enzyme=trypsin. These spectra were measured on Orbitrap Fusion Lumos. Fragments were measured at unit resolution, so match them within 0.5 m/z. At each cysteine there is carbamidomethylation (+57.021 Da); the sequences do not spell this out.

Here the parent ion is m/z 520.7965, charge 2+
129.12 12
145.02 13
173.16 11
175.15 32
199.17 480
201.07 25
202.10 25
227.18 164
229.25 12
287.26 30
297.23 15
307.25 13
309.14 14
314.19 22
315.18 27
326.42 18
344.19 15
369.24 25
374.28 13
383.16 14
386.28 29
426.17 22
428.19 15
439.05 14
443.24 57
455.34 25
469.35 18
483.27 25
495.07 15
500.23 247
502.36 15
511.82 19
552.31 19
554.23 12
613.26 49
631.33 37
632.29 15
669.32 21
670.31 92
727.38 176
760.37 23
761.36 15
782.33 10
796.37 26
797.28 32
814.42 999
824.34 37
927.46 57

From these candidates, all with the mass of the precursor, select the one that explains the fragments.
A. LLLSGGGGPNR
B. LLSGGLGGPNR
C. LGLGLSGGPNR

Answer: B
Matched b and y ions: 8 for A, 13 for B and 5 for C.

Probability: 0.99
Peaks accounted for:
mz,ion
814.42,y9
199.17,a2
500.23,y5
727.38,y8
227.18,b2
670.31,y7
927.46,y10
443.24,y4
613.26,y6
175.15,y1
386.28,y3
796.37,y9-H2O
369.24,y3-NH3
455.34,y10-H2O^2+
483.27,y5-NH3
314.19,b3
426.17,y4-NH3